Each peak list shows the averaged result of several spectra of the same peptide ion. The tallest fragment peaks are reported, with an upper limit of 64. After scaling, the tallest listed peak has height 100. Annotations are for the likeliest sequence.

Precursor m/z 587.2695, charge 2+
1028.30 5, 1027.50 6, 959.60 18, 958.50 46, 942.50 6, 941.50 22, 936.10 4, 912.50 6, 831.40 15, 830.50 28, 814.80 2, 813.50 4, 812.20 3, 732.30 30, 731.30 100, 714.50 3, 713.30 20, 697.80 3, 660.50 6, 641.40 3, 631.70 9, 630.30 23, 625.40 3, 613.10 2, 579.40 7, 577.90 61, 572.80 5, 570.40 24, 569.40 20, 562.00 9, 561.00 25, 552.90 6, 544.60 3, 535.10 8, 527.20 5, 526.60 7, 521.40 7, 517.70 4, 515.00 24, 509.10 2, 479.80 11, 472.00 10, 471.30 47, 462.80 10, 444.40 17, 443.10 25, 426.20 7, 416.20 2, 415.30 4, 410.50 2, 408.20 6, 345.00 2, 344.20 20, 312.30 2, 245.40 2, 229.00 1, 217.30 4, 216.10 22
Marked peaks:
y3	444.40
y5	630.30
y6	731.30
y7	830.50
y8	958.50
y8^2	479.80
b2	216.10
b3	344.20
b9	1027.50
y8-17	941.50
b5-17	527.20
b6-18	641.40
a4	415.30
b7-17 or y6-18	713.30
prec-18^2	577.90
y6 M+1	732.30
y7 M+1	831.40
y8-17 M+1	942.50
y8 M+1	959.60
b9 M+1	1028.30
Top candidate: SQQVTDAC[Carbamidomethyl]HK
Assignment confidence: confident, 99%
Modifications: carbamidomethylation on C8
Theoretical neutral mass: 1172.5244 Da
Intensity explained: 59%

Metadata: The specimen is from Escherichia coli. Precursors were fragmented using CID. Low-resolution MS/MS; allow 0.5 m/z on fragment masses.